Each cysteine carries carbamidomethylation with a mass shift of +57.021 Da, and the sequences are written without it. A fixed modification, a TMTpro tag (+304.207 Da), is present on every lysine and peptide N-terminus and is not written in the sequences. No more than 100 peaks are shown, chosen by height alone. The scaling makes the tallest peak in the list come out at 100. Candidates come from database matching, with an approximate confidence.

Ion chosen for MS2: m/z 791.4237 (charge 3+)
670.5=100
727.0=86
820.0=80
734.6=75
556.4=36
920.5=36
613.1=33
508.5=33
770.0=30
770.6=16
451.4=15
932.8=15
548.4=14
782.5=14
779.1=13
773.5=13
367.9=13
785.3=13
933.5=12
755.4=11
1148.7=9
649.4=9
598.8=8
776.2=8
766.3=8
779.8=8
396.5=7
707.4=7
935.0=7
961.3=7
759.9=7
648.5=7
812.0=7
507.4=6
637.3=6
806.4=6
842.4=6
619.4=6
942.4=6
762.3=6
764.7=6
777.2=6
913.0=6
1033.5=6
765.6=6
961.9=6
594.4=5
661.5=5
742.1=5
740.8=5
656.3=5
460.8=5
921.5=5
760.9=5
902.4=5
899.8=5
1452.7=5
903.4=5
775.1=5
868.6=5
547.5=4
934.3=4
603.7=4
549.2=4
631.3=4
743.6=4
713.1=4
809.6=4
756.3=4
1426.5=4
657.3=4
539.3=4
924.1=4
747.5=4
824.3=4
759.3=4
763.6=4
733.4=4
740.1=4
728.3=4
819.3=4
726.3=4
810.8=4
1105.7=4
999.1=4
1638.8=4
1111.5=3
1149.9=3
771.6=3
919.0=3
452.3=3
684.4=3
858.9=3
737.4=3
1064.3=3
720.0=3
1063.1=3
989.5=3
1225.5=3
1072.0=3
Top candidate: HVDVSGPDIDIEGPEGK
Probability correct: 0.99
Not ruled out: none
Modified residues: only the fixed ones
Calculated monoisotopic mass: 2371.2516 Da
Precursor error: -1.0 ppm
Backbone bonds with an ion: 10 of 16
Protein match: Neuroblast differentiation-associated protein AHNAK (AHNAK, Q09666)
Precursor neutral mass: 2371.249 Da
Annotated peaks: 670.5 b10(2+), 727.0 b11(2+), 820.0 b13(2+), 734.6 y4, 556.4 b8(2+), 920.5 y6, 613.1 b9(2+), 508.5 y2, 451.4 y1, 932.8 b15(2+), 782.5 b12-18(2+), 773.5 y5-18, 367.9 y4(2+), 755.4 b4, 1148.7 y8, 619.4 y3-18, 656.3 b3, 921.5 y6+i, 1452.7 b11, 868.6 b14(2+), 809.6 y13(2+), 756.3 b4+i, 1638.8 b13, 1149.9 y8+i, 452.3 y1+i

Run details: Sample species: Homo sapiens. Urea lysis, reduction/alkylation, LysC/trypsin digestion, TMTpro 16-plex labelling, high-pH RP fractionation (24 proteome fractions; Fe-NTA then TiO2 phosphoenrichment), nanoLC C18 120 min on Orbitrap Fusion Lumos, SPS-MS3 for proteome, HCD MS2 for phosphoproteome. Sample details: material: cultured cells; health: pancreatic ductal adenocarcinoma (KRAS mutant); extract: total peptides (global proteome); multiplexed conditions: SCH772984 1 uM vs vehicle (DMSO), 1 h and 24 h; fraction: 8. Digestion: trypsin. Fragmentation was carried out by CID, with Orbitrap Fusion Lumos as the instrument. MS2 resolution: low (0.5 m/z tolerance).